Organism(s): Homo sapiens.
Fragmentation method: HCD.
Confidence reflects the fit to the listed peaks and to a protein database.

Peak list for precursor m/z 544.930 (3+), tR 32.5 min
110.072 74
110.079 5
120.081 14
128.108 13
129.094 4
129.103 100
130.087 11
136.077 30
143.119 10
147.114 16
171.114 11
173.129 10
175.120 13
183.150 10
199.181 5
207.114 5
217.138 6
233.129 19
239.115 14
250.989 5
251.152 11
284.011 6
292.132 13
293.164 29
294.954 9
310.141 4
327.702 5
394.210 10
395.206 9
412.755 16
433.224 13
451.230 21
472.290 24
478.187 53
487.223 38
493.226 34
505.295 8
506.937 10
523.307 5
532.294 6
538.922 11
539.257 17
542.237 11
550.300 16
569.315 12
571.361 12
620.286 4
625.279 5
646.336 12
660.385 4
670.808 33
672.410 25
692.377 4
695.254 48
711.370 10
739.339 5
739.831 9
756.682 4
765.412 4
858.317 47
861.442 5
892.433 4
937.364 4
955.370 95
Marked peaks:
y2 +LC(+57.02)	292.13
y10++	620.29
y11++ +T	670.81
y12++ +H	739.34
b2 +(+42.01)-IH	293.16
b3 +T	394.21
b4 +G	451.23
b5 +V	550.30
b4-H2O	433.22
b5-H2O	532.29
b6-H2O	660.39
a1	128.11
precursor-H2O+++	538.92
precursor-NH3+++	539.26
int HTGV	395.21
imm. H	110.07
imm. Y	136.08
What it could be:
1) (+42.01)-IHTGVKPYKC(+57.02)DLC(+57.02), 0.90
PTMs: acetylation on the N-terminus, carbamidomethylation on C10 and carbamidomethylation on C13
Species: Homo sapiens
Observed mass: 1631.768 Da
Order taken from the database: K6-D11, L12-C13